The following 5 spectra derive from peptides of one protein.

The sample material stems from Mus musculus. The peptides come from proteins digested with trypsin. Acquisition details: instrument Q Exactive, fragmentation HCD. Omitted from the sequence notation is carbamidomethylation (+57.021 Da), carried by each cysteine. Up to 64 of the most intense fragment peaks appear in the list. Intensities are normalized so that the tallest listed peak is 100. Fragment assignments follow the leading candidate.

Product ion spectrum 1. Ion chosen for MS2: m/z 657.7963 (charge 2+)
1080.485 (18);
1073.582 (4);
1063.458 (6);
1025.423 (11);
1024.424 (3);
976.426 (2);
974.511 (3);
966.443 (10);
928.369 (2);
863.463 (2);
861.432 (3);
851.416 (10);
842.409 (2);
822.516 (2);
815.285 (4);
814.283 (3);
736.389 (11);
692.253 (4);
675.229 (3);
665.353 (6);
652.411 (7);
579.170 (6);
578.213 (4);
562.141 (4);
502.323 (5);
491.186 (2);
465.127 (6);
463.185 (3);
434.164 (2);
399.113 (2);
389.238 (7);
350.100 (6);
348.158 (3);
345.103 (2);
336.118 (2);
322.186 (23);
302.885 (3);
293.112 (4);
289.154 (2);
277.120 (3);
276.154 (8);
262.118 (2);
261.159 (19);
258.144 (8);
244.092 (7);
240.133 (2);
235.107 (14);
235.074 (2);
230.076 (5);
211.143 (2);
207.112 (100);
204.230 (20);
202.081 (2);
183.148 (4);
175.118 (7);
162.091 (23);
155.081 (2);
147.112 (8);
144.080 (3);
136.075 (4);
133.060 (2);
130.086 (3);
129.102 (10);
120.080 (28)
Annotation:
- 147.112: y1 +K
- 276.154: y2 +E
- 389.238: y3 +I
- 502.323: y4 +L
- 665.353: y5 +M(+31.99)
- 736.389: y6 +A
- 851.416: y7 +D
- 966.443: y8 +D
- 1080.485: y9 +N
- 235.107: b2 +SF
- 129.102: y1-H2O
- 130.086: y1-NH3
- 258.144: y2-H2O
- 1063.458: y9-NH3
- 207.112: a2
- 202.081: int. ND-CO
- 230.076: int. ND
- 235.074: int. AM(+31.99)
- 262.118: int. FN
- 277.120: int. M(+31.99)L
- 345.103: int. NDD
- 348.158: int. AM(+31.99)L
- 350.100: int. DAM(+31.99)
- 463.185: int. DAM(+31.99)L
- 465.127: int. DDAM(+31.99)
- 120.080: imm(F)
Peptide call: SFNDDAM(+31.99)LIEK, 0.90

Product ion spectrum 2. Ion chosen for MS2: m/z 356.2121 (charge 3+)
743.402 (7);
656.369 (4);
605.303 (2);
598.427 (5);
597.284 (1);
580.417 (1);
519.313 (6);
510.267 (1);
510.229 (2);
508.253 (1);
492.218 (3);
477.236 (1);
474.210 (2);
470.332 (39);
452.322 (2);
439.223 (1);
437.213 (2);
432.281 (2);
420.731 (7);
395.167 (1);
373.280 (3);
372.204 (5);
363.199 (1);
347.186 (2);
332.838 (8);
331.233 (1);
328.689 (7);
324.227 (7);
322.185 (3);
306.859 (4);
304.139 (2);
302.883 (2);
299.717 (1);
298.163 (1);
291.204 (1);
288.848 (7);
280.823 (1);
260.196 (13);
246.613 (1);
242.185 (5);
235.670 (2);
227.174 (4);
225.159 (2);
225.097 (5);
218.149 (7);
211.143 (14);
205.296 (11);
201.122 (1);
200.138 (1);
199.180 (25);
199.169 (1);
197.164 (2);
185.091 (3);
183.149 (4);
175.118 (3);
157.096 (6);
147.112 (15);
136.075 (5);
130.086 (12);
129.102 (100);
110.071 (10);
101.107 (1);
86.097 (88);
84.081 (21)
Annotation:
- 147.112: y1 +K
- 218.149: y2 +A
- 331.233: y3 +I
- 432.281: y4 +T
- 519.313: y5 +S
- 656.369: y6 +H
- 328.689: y6^2
- 743.402: y7 +S
- 372.204: y7^2
- 420.731: y8^2 +P
- 280.823: y8^3
- 227.174: b2 +LL
- 324.227: b3 +P
- 129.102: y1-H2O
- 130.086: y1-NH3
- 200.138: y2-H2O
- 201.122: y2-NH3
- 363.199: y7-H2O^2
- 199.180: a2
- 157.096: int. PS-CO
- 183.149: int. LP-CO
- 185.091: int. PS
- 211.143: int. LP
- 225.097: int. SH
- 510.229: int. PSHST
- 84.081: imm(K-NH3)
- 86.097: imm(L/I)
- 101.107: imm(K)
- 110.071: imm(H)
Peptide call: LLPSHSTIAK, 0.99

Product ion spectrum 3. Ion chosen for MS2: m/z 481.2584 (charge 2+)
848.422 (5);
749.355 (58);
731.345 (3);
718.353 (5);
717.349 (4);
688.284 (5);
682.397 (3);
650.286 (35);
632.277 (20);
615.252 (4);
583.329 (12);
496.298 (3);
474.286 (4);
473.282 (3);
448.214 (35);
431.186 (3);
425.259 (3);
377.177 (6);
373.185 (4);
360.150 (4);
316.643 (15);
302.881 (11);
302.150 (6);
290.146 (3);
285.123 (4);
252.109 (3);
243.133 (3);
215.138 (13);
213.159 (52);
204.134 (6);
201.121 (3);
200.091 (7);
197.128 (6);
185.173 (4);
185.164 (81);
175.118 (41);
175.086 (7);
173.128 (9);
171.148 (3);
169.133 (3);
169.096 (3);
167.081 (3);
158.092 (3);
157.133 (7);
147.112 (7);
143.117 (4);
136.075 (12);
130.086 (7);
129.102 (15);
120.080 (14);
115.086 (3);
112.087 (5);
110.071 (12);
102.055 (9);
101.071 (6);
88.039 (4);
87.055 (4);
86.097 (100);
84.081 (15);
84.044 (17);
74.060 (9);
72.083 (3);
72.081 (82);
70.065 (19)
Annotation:
- 175.118: y1 +R
- 290.146: y2 +D
- 377.177: y3 +S
- 448.214: y4 +A
- 650.286: y5 +W(+15.99)
- 749.355: y6 +V
- 848.422: y7 +V
- 213.159: b2 +LV
- 158.092: y1-NH3
- 360.150: y3-NH3
- 431.186: y4-NH3
- 632.277: y5-H2O
- 316.643: y5-H2O^2
- 731.345: y6-H2O
- 185.164: a2
- 302.150: int. VW(+15.99)
- 373.185: int. VW(+15.99)A
- 72.081: imm(V)
- 86.097: imm(L/I)
- 88.039: imm(D)
- 112.087: imm(R-NH3)
Peptide call: LVVW(+15.99)ASDR, 0.90

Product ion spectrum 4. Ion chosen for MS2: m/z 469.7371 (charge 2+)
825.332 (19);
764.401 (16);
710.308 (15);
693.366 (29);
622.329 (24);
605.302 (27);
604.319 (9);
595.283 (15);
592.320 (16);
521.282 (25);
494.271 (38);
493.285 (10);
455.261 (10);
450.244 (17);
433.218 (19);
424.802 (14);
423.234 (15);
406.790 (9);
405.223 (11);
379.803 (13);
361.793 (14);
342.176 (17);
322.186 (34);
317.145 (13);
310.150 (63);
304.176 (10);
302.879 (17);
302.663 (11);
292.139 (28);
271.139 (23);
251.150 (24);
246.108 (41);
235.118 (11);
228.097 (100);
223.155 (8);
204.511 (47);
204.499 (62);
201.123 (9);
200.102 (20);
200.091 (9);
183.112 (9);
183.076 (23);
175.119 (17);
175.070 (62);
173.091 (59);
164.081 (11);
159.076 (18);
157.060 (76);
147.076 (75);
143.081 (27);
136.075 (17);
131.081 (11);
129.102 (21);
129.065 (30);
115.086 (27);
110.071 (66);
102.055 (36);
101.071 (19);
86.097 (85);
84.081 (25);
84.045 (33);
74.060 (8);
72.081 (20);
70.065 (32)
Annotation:
- 173.091: y2 +PG
- 310.150: y3 +H
- 423.234: y4 +I
- 494.271: y5 +A
- 622.329: y6 +Q
- 693.366: y7 +A
- 764.401: y8 +A
- 175.070: b2 +SS
- 246.108: b3 +A
- 317.145: b4 +A
- 292.139: y3-H2O
- 405.223: y4-H2O
- 605.302: y6-NH3
- 157.060: b2-H2O
- 228.097: b3-H2O
- 147.076: a2
- 115.086: int. AA-CO
- 131.081: int. SA-CO
- 143.081: int. AA
- 159.076: int. SA
- 200.102: int. AQ
- 223.155: int. IH-CO
- 235.118: int. HP
- 251.150: int. IH
- 271.139: int. AAQ
- 322.186: int. AIH
- 342.176: int. AAQA
- 450.244: int. QAIH
- 70.065: imm(P)
- 84.045: imm(Q-NH3)
- 86.097: imm(L/I)
- 101.071: imm(Q)
- 110.071: imm(H)
Peptide call: SSAAQAIHPG, 0.99

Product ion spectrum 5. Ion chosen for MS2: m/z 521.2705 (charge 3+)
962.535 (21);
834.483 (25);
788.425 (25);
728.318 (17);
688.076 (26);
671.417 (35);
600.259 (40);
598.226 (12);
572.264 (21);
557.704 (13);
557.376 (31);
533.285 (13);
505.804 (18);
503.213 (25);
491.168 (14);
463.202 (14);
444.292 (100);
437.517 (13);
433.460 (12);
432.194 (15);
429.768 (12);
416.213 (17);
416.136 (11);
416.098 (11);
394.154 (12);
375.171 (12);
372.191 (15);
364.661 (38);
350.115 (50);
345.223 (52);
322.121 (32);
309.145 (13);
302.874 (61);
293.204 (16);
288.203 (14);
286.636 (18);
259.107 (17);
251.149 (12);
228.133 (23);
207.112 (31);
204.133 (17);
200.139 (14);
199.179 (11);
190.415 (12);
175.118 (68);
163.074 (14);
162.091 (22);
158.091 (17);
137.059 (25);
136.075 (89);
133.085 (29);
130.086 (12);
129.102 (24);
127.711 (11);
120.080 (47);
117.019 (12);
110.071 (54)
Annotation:
- 175.118: y1 +R
- 288.203: y2 +L
- 345.223: y3 +G
- 444.292: y4 +V
- 557.376: y5 +I
- 671.417: y6 +N
- 834.483: y7 +Y
- 962.535: y8 +Q
- 350.115: b2 +(+26.02)-YC
- 463.202: b3 +L
- 600.259: b4 +H
- 728.318: b5 +Q
- 364.661: b5^2
- 503.213: b7^2 +YN
- 158.091: y1-NH3
- 162.091: a1
- 322.121: a2
- 572.264: a4
- 200.139: int. NI-CO
- 228.133: int. NI
- 251.149: int. LH
- 110.071: imm(H)
- 136.075: imm(Y)
Peptide call: (+26.02)-YCLHQYNIVGLR, 0.90

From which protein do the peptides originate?
Methylcrotonoyl-CoA carboxylase subunit alpha, mitochondrial (Mccc1, Q99MR8).

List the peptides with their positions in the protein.
SSAAQAIHPG (115-124), SFNDDAMLIEK (234-244), LVVWASDR (433-440), YCLHQYNIVGLR (449-460), LLPSHSTIAK (492-501).

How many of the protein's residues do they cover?
They cover 51 of 717 residues (7%).